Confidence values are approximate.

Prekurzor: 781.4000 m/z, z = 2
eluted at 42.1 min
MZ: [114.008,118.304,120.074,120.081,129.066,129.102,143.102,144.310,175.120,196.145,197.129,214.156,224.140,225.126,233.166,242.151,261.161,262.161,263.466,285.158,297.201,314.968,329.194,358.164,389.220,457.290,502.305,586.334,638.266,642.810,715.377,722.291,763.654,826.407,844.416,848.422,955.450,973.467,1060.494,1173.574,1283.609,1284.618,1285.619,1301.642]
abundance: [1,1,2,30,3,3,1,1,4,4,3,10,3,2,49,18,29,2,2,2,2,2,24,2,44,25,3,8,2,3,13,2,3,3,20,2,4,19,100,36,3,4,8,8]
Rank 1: FLQISEEEEKGPR - almost certain
Molecular formula: C68H108N18O24 | Error: +4.5 ppm | Explained intensity: 89% | Bond coverage: 10 of 12 | Source protein: Prosaposin receptor GPR37 (GPR37, O15354) | Protein's organism: Homo sapiens
Peak labels: {"120.08": "Imm-F", "175.12": "y1", "214.16": "internal LQ-28", "233.17": "a2", "242.15": "internal LQ", "261.16": "b2", "329.19": "y3", "389.22": "b3", "457.29": "y4", "502.31": "b4", "586.33": "y5", "642.81": "y11-17^2", "715.38": "y6", "826.41": "y7-18", "844.42": "y7", "955.45": "y8-18", "973.47": "y8", "1060.49": "y9", "1173.57": "y10", "1284.62": "y11-17", "1301.64": "y11"}

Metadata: Species: Homo sapiens. Peptides were fragmented with HCD.